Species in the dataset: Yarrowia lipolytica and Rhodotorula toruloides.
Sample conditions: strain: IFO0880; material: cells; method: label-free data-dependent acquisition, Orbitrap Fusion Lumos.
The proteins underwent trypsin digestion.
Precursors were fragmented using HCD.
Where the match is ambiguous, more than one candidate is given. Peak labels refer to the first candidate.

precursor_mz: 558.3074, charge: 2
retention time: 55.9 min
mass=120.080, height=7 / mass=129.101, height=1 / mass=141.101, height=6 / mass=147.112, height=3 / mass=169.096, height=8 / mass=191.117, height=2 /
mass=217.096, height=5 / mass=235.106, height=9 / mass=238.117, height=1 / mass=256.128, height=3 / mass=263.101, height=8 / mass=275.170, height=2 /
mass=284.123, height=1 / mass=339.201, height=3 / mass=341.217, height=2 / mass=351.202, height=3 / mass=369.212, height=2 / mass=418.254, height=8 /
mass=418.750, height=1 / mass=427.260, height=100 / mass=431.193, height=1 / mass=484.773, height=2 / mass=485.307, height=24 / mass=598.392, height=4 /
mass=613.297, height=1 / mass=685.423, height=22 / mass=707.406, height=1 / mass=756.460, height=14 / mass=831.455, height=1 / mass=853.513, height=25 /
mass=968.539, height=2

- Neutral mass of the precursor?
  The neutral mass is 1114.600 Da, from (m/z − 1.00728) × 2.

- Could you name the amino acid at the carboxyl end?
  K = lysine.

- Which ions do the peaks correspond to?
  y1 +K 147.112, y2 +Q 275.170, y4 +PL 485.307, y5 +I 598.392, y6 +S 685.423, y7 +A 756.460, y8 +P 853.513, y8²⁺ 427.260, y9 +D 968.539, y9²⁺ 484.773, b2 +FD 263.101, b4 +PA 431.193, y1-H2O 129.101, y8-H2O²⁺ 418.254, y8-NH3²⁺ 418.750, b6-H2O 613.297, a2 235.106, int PA-CO 141.101, int PA 169.096, int PAS-H2O 238.117, int PAS 256.128, int DPA 284.123, int PLQ 339.201, int PASI 369.212, imm F 120.080

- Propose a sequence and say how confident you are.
  FDPASIPLQK (very strong)

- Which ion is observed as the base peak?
  m/z 427.260 represents y8²⁺, namely the last 8 residues (PASIPLQK), charge 2+.

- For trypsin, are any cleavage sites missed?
  No.

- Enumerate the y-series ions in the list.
  y1, y2, y4, y5, y6, y7, y8 and y9.

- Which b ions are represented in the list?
  b2 and b4.